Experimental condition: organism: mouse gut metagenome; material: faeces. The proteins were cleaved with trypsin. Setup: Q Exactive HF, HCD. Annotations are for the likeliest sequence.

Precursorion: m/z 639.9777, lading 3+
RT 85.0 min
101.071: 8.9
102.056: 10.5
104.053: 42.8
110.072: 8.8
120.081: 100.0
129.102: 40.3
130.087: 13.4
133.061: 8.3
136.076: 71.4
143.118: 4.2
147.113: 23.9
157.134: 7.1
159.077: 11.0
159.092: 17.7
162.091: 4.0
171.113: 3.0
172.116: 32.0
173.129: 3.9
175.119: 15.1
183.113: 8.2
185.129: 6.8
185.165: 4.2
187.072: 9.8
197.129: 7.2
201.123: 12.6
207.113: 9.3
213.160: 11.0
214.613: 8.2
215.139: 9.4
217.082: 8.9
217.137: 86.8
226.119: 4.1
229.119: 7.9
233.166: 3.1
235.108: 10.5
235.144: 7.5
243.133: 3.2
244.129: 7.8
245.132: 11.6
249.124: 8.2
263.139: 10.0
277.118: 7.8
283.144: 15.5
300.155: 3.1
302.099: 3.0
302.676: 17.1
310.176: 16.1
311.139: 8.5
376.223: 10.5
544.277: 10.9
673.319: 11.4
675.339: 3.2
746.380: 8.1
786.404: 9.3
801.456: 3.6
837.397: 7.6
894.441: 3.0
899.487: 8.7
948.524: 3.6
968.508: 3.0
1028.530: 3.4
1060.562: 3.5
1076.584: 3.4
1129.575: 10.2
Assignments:
- 102.056: imm. E
- 104.053: imm. M
- 120.081: imm. F
- 129.102: y1-H2O
- 130.087: y1-NH3
- 136.076: imm. Y
- 147.113: y1
- 159.077: internal DA-CO
- 187.072: internal DA
- 201.123: internal LD-CO
- 207.113: internal SF-CO
- 215.139: internal EL-CO
- 217.082: internal ES
- 217.137: a2
- 229.119: internal LD
- 235.108: internal SF
- 243.133: internal EL
- 244.129: internal DK
- 245.132: b2
- 283.144: internal FY-CO
- 300.155: internal LDA
- 302.099: internal DAD
- 310.176: y2
- 311.139: internal FY
- 544.277: y4
- 673.319: y5
- 786.404: y6
- 837.397: y14 2+
- 899.487: y7
- 1028.530: y8
- 1129.575: y9
Peptide call: MLDADDKTELIESFYK 99%
Modified residues: none
Theoretical neutral mass: 1916.9077 Da
Precursor mass error: +1.8 ppm
Bonds covered: 9 of 15
Residues the ladder does not order: M1-L2, D3-K7, S13-F14